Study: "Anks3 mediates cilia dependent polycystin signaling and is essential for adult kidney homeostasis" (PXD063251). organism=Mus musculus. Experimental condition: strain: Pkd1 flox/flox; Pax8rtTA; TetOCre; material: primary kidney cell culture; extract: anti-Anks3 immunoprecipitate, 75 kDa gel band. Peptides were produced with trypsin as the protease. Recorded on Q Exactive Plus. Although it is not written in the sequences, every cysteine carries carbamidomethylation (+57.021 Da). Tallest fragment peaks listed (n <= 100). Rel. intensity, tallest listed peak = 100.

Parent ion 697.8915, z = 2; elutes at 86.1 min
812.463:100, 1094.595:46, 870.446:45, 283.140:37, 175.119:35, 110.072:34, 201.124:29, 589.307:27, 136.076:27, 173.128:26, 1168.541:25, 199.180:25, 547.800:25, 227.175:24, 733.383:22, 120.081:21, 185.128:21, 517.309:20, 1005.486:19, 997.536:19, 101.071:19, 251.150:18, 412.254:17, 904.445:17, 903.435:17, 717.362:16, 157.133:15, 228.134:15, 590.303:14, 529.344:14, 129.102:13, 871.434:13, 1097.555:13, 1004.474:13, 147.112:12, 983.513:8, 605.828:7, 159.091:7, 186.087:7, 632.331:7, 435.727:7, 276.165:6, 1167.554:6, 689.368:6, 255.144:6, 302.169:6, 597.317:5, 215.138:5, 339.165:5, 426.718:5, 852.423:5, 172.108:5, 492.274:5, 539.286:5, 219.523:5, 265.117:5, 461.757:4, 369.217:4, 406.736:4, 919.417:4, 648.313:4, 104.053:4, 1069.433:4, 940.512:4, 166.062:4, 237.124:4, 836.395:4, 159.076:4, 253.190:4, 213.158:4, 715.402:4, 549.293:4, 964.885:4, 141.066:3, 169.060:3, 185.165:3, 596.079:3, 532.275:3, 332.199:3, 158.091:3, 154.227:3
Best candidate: ALLNIHTDVGSVR (99%)
Modifications: none; Precursor mass error: +0.5 ppm; Intensity explained: 26%; Backbone bonds with an ion: 8 of 12; Source protein: Serine/threonine-protein kinase Nek8 (Nek8, Q91ZR4); Protein positions: 261-273
Explained peaks: 110.072 H immonium; 157.133 a2; 158.091 y1-NH3; 175.119 y1; 185.128 b2; 412.254 b4; 426.718 y8-H2O++; 435.727 y8++; 492.274 y9++; 517.309 y5; 549.293 y10++; 597.317 y11-NH3++; 605.828 y11++; 632.331 y6; 689.368 prec-NH3++; 733.383 y7; 852.423 y8-H2O; 870.446 y8; 983.513 y9; 1097.555 y10